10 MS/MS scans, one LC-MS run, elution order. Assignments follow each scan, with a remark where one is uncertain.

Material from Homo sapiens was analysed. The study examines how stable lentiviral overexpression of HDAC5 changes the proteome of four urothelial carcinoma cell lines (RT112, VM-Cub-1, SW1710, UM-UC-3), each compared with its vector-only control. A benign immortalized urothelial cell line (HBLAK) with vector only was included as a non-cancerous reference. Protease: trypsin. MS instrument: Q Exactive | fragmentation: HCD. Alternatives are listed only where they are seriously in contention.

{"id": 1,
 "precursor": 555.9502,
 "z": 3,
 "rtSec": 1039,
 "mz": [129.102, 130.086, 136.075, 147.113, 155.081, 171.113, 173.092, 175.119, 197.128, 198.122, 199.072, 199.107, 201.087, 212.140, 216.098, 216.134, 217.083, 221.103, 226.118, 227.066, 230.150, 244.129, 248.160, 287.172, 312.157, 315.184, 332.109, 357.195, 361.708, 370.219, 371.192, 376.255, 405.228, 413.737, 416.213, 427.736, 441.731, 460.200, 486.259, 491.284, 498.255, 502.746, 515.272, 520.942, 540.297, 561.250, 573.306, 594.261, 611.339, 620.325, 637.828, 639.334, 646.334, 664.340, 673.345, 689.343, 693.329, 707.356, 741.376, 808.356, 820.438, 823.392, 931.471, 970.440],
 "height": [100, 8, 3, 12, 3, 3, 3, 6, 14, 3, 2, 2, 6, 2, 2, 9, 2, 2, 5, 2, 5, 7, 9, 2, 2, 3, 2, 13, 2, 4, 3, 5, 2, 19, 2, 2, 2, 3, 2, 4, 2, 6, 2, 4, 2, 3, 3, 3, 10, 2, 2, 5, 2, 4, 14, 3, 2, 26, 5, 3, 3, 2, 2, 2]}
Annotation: 147.113 -> y1+ +K, 248.160 -> y2+ +T, 376.255 -> y3+ +K, 491.284 -> y4+ +D, 620.325 -> y5+ +E, 707.356 -> y6+ +S, 820.438 -> y7+ +I, 216.134 -> b2+ +SK, 287.172 -> b3+ +A, 416.213 -> b4+ +E, 129.102 -> y1-H2O+, 130.086 -> y1-NH3+, 230.150 -> y2-H2O+, 689.343 -> y6-H2O+, 931.471 -> y8-H2O+, 198.122 -> b2-H2O+, 199.107 -> b2-NH3+, 332.109 -> SED internal
Proposed peptide: SKAELM[Carbamidomethyl]EISEDKTK (likely, 70%); alternatively something unlisted (unlikely, 30%)

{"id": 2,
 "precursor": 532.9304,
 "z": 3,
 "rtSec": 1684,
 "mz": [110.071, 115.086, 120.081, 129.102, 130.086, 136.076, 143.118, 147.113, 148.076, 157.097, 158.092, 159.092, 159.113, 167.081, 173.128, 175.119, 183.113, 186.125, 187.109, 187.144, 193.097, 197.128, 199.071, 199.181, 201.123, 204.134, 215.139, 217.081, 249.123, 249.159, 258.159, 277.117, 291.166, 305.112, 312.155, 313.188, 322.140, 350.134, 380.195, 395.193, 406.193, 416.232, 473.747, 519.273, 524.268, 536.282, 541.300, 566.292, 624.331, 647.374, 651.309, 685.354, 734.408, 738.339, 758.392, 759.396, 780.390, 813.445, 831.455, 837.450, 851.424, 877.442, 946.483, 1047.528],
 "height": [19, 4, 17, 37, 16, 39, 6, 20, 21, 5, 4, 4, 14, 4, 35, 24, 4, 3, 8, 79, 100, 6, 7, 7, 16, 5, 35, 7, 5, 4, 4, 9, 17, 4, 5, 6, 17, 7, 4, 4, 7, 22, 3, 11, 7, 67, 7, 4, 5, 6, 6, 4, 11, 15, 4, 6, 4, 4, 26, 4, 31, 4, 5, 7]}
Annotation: 147.113 -> y1+ +K, 204.134 -> y2+ +G, 291.166 -> y3+ +S, 406.193 -> y4+ +D, 519.273 -> y5+ +L, 647.374 -> y6+ +K, 734.408 -> y7+ +S, 831.455 -> y8+ +P, 416.232 -> y8++, 946.483 -> y9+ +D, 473.747 -> y9++, 1047.528 -> y10+ +T, 524.268 -> y10++, 624.331 -> y12++ +SL, 350.134 -> b2+ +[Carbamidomethyl]-YE, 129.102 -> y1-H2O+, 130.086 -> y1-NH3+, 186.125 -> y2-H2O+, 187.109 -> y2-NH3+, 813.445 -> y8-H2O+, 193.097 -> a1+, 322.140 -> a2+, 313.188 -> PSK internal, 541.300 -> PSKLD internal, 136.076 -> immonium Y
Proposed peptide: [Carbamidomethyl]-YESLTDPSKLDSGK (likely, 70%); alternatively something unlisted (unlikely, 30%)

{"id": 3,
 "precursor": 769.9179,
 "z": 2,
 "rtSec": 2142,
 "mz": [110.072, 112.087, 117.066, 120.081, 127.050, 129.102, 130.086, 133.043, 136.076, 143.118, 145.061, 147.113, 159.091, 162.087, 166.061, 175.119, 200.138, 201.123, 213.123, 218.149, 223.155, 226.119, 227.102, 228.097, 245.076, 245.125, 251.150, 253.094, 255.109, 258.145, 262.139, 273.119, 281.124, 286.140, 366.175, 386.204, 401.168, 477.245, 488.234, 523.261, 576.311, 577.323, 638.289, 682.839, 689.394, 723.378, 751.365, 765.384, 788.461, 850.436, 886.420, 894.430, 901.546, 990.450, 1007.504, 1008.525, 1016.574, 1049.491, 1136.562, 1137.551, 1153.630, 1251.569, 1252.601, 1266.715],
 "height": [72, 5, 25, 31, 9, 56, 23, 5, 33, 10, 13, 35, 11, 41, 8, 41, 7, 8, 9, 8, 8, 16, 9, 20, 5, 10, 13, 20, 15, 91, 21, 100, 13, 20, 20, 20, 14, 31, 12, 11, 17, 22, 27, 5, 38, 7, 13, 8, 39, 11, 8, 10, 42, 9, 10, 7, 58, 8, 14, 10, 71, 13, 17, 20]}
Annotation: 175.119 -> y1+ +R, 477.245 -> y5+, 576.311 -> y6+ +V, 689.394 -> y7+ +L, 788.461 -> y8+ +V, 901.546 -> y9+ +I, 1016.574 -> y10+ +D, 1153.630 -> y11+ +H, 577.323 -> y11++, 1266.715 -> y12+ +I, 145.061 -> b1+ +[Carbamidomethyl]-S, 273.119 -> b2+ +Q, 386.204 -> b3+ +I, 523.261 -> b4+ +H, 638.289 -> b5+ +D, 751.365 -> b6+ +I, 850.436 -> b7+ +V, 255.109 -> b2-H2O+, 117.066 -> a1+, 245.125 -> a2+, 723.378 -> a6+, 223.155 -> IH-CO internal, 251.150 -> IH internal, 253.094 -> HD internal, 366.175 -> IHD internal, 110.072 -> immonium H, 112.087 -> immonium R-NH3
Proposed peptide: [Carbamidomethyl]-SQIHDIVLVGGSTR (probable, 85%); alternatively something unlisted (unlikely, 15%)
Explained intensity: 55%

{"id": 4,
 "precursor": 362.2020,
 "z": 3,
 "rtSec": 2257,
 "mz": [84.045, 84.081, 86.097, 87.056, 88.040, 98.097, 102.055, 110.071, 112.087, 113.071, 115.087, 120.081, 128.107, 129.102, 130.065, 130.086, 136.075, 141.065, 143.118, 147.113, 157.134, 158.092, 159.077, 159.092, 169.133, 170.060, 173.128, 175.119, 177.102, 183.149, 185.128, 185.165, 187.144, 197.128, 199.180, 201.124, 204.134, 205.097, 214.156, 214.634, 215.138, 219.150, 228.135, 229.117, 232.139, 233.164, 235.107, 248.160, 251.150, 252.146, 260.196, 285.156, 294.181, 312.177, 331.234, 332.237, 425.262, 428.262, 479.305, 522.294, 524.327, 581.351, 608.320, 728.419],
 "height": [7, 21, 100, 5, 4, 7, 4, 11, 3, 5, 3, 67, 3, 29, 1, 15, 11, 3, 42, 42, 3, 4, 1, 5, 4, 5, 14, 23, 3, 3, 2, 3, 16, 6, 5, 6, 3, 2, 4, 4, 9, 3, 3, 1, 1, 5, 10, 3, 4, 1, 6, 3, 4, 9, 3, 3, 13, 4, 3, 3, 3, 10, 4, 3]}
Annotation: 175.119 -> y1+ +R, 312.177 -> y2+ +H, 425.262 -> y3+ +L, 524.327 -> y4+ +V, 581.351 -> y5+ +G, 728.419 -> y6+ +F, 158.092 -> y1-NH3+, 143.118 -> a1+, 214.156 -> a2+, 177.102 -> FG-CO internal, 205.097 -> FG internal, 251.150 -> LH internal, 86.097 -> immonium L/I, 88.040 -> immonium D, 110.071 -> immonium H, 112.087 -> immonium R-NH3, 120.081 -> immonium F
Proposed peptide: [Carbamidomethyl]-LADFGVLHR (likely, 65%); alternatively LAD[Carbamidomethyl]FGVLHR (unlikely, 5%); alternatively something unlisted (unlikely, 30%)

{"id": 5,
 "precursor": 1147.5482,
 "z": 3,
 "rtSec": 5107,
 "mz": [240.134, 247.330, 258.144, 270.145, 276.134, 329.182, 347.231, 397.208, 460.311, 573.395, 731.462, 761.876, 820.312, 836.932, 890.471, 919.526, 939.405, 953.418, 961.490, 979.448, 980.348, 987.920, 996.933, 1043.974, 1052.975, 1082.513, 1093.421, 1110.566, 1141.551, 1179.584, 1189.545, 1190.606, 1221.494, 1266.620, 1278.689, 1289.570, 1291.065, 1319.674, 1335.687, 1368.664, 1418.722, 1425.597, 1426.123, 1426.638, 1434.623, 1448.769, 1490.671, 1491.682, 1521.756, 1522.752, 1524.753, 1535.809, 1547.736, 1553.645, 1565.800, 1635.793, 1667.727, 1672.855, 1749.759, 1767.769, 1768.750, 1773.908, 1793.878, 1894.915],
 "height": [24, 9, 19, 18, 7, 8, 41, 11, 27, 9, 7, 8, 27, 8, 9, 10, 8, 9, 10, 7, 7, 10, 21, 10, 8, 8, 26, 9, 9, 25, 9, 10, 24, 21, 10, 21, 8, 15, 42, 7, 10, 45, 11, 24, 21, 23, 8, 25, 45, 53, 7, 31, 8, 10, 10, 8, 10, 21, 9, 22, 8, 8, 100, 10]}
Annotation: 347.231 -> y3+ +ISK, 460.311 -> y4+ +L, 573.395 -> y5+ +L, 731.462 -> y7+ +GT, 919.526 -> y9+ +GM, 1278.689 -> y14+, 1335.687 -> y15+ +G, 1448.769 -> y16+ +L, 1535.809 -> y17+ +S, 1672.855 -> y18+ +H, 836.932 -> y18++, 1773.908 -> y19+ +T, 1491.682 -> y29++, 258.144 -> b2+ +KE, 329.182 -> b3+ +A, 820.312 -> b7+, 980.348 -> b8+ +C[Carbamidomethyl], 1093.421 -> b9+ +L, 1221.494 -> b10+ +Q, 1425.597 -> b12+ +GF, 1553.645 -> b13+ +Q, 1767.769 -> b15+ +LT, 1052.975 -> b18++ +HSL, 1289.570 -> b25++, 1490.671 -> b29++, 1547.736 -> y30-NH3++, 240.134 -> b2-H2O+, 1749.759 -> b15-H2O+, 987.920 -> b17-NH3++, 1043.974 -> b18-H2O++, 1141.551 -> precursor-NH3+++, 276.134 -> FQ internal
Proposed peptide: KEAESC[Carbamidomethyl]DC[Carbamidomethyl]LQGFQLTHSLGGGTGSGMGTLLISK with an M+1 precursor (probable, 85%); alternatively something unlisted (unlikely, 15%)
Explained intensity: 51%

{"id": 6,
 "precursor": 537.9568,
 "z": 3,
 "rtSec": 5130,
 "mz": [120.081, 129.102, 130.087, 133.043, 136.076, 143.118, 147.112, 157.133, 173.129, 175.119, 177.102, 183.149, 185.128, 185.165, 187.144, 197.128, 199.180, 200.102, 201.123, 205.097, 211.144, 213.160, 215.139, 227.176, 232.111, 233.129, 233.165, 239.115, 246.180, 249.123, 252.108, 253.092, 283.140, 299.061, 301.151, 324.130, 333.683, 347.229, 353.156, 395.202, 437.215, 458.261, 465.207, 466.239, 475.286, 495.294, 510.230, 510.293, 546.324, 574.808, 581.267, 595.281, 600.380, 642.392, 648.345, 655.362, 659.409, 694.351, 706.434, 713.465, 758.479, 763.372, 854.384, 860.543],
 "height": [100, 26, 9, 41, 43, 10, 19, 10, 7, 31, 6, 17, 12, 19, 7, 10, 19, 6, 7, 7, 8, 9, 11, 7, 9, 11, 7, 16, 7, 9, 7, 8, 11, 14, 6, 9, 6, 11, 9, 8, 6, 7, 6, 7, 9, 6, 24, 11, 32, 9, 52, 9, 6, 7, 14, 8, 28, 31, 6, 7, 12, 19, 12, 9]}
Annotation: 147.112 -> y1+ +K, 246.180 -> y2+ +V, 347.229 -> y3+ +T, 475.286 -> y4+ +Q, 546.324 -> y5+ +A, 659.409 -> y6+ +L, 758.479 -> y7+ +V, 395.202 -> b3+ +[Carbamidomethyl]-SLH, 510.230 -> b4+ +D, 581.267 -> b5+ +A, 694.351 -> b6+ +L, 854.384 -> b7+ +C[Carbamidomethyl], 129.102 -> y1-H2O+, 130.087 -> y1-NH3+, 458.261 -> y4-NH3+, 283.140 -> AQT-H2O internal, 301.151 -> AQT internal, 324.130 -> HDA internal, 437.215 -> LHDA internal, 133.043 -> immonium C(cam)
Proposed peptide: [Carbamidomethyl]-SLHDALC[Carbamidomethyl]VLAQTVK (possible, 55%); alternatively SLH[Carbamidomethyl]DALC[Carbamidomethyl]VLAQTVK (unlikely, 15%); alternatively something unlisted (unlikely, 30%)

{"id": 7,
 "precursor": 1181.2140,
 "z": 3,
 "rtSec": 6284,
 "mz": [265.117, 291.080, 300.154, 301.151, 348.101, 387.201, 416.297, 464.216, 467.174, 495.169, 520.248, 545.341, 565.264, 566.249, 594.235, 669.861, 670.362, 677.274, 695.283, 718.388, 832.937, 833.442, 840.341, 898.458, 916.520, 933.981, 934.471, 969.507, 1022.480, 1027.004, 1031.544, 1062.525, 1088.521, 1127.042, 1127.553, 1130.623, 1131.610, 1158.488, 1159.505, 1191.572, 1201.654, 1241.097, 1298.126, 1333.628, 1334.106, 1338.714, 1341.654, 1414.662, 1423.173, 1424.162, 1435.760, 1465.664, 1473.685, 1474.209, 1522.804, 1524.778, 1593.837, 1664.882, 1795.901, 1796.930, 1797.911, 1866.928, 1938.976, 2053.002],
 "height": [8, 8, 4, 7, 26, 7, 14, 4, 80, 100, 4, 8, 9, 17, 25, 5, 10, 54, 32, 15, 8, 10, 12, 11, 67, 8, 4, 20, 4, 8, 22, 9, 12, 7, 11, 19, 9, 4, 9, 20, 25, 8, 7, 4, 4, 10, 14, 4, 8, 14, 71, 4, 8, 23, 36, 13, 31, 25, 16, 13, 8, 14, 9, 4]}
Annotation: 1435.760 -> y12+, 718.388 -> y12++, 1522.804 -> y13+ +S, 695.283 -> b12++
Proposed peptide: YDDM[Oxidation]AAC[Carbamidomethyl]MKSVTEQGAELSNEERNLLSVAYK with an M+3 precursor (unlikely, 15%); alternatively YDDMAAC[Carbamidomethyl]M[Oxidation]KSVTEQGAELSNEERNLLSVAYK with an M+3 precursor (unlikely, 15%); alternatively something unlisted (likely, 70%)

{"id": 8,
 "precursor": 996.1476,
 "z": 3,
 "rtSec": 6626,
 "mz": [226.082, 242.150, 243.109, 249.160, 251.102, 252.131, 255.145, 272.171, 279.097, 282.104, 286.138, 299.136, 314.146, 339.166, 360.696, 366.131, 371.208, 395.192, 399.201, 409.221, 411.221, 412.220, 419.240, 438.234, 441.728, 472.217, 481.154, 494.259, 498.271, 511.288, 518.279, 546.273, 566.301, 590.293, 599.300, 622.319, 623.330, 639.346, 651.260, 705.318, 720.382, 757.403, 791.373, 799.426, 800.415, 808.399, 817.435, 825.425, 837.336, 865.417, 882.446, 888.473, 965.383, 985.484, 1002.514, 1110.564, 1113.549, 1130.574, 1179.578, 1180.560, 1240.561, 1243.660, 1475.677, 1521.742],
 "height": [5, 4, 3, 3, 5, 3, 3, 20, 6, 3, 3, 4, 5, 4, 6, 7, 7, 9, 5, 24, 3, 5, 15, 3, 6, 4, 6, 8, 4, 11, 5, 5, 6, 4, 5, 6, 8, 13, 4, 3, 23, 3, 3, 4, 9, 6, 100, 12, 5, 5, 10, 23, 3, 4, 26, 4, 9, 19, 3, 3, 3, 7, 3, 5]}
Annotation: 1110.564 -> y9+, 599.300 -> b5+, 985.484 -> b9-H2O+
Proposed peptide: EVLQEYIAGADTIMEDPATRDFVVM[Oxidation]R with an M+1 precursor (unlikely, 35%); alternatively EVLQEYIAGADTIM[Oxidation]EDPATRDFVVMR with an M+1 precursor (unlikely, 15%); alternatively something unlisted (possible, 50%)

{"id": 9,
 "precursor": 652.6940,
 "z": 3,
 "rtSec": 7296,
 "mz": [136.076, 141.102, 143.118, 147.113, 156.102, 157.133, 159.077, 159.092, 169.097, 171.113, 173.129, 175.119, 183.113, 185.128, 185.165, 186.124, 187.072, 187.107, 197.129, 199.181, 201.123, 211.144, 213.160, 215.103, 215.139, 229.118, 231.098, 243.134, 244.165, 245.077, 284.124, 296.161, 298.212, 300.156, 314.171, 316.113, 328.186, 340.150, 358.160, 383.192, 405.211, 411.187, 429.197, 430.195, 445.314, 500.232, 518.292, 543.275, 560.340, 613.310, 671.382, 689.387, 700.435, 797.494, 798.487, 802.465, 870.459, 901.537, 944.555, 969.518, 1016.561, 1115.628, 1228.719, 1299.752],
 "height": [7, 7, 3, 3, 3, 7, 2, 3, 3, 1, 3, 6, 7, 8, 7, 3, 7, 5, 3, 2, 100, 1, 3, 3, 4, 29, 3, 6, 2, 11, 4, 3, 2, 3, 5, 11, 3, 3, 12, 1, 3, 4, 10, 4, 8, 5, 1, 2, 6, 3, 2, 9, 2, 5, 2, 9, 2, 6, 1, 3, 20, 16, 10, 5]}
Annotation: 147.113 -> y1+ +K, 445.314 -> y3+ +K[Carbamidomethyl]L, 560.340 -> y4+ +D, 689.387 -> y5+ +E, 802.465 -> y6+ +I, 901.537 -> y7+ +V, 1016.561 -> y8+ +D, 1115.628 -> y9+ +V, 1228.719 -> y10+ +L, 1299.752 -> y11+ +A, 229.118 -> b2+ +DL, 300.156 -> b3+ +A, 201.123 -> a2+, 157.133 -> LA-CO internal, 159.077 -> AD-CO internal, 185.128 -> LA internal, 185.165 -> LV-CO internal, 187.072 -> AD internal, 187.107 -> VD-CO internal, 213.160 -> LV internal, 215.103 -> VD internal, 215.139 -> EL-CO internal, 243.134 -> EL internal, 245.077 -> DE internal, 296.161 -> ELA-H2O internal, 298.212 -> LAL internal, 314.171 -> ELA internal, 316.113 -> ADE internal, 328.186 -> LVD internal, 340.150 -> DEL-H2O internal, 358.160 -> DEL internal, 429.197 -> LADE internal, 430.195 -> EDK[Carbamidomethyl] internal, 543.275 -> IEDK[Carbamidomethyl] internal
Proposed peptide: DLADELALVDVIEDK[Carbamidomethyl]LK (possible, 45%); alternatively DLADELALVDVIEDKLK[Carbamidomethyl] (unlikely, 25%); alternatively something unlisted (unlikely, 30%)

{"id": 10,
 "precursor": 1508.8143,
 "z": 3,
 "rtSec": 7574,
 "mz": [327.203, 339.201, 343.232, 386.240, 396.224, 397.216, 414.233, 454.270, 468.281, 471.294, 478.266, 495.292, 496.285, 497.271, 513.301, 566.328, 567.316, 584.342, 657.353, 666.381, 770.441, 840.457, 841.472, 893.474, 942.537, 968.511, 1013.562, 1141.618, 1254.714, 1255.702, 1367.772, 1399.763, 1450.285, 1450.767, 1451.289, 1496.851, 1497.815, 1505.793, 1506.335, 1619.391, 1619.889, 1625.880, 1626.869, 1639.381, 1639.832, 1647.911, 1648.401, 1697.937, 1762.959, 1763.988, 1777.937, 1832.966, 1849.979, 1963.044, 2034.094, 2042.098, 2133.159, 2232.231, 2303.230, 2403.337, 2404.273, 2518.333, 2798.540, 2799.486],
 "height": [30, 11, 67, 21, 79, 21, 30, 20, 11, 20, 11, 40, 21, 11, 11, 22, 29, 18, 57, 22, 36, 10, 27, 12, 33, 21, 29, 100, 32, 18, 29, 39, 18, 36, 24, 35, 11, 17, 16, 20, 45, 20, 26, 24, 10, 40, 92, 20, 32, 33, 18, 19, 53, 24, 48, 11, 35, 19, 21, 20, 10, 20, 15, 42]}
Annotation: 968.511 -> b17++, 2403.337 -> b21+, 1619.889 -> b28++, 1762.959 -> b31++ +SQA, 1849.979 -> y17-H2O+
Proposed peptide: VTLLHHVLEEAEKSHPDLLQLPRDLEQPSQAAGIN[Deamidated]LEIIR with an M+1 precursor (unlikely, 30%); alternatively VTLLHHVLEEAEKSHPDLLQLPRDLEQPSQAAGINLEIIR with an M+2 precursor (unlikely, 25%); alternatively something unlisted (possible, 45%)